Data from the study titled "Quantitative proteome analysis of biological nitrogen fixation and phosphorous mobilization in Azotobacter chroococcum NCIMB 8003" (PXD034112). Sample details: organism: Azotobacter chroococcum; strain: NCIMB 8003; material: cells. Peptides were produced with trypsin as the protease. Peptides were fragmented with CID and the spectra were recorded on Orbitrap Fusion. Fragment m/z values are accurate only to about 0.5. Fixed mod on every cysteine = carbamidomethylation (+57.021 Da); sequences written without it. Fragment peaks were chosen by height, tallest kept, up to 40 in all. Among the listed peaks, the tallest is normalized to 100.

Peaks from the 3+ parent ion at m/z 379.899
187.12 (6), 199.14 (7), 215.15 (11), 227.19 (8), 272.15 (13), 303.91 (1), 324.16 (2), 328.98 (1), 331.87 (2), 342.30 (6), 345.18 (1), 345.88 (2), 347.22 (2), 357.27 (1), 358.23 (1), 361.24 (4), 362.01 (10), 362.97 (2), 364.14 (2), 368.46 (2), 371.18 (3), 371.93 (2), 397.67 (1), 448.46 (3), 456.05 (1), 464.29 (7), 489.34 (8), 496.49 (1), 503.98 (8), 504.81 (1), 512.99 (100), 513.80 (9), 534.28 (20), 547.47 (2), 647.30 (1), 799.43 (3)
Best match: LPKFGFTSLK
Probability: 99%
Alternative assignments: none
Mods: none; Chemical formula: C56H88N12O13; Cleavages seen: 5 of 9; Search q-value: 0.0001; Precursor neutral mass: 1136.675 Da; Residues whose order the peaks leave open: F4-G5, T7-K10
Annotated peaks:
512.99	y9++
272.15	b5++
503.98	y9-H2O++
464.29	y8++
342.30	y9+++
448.46	y4
799.43	y7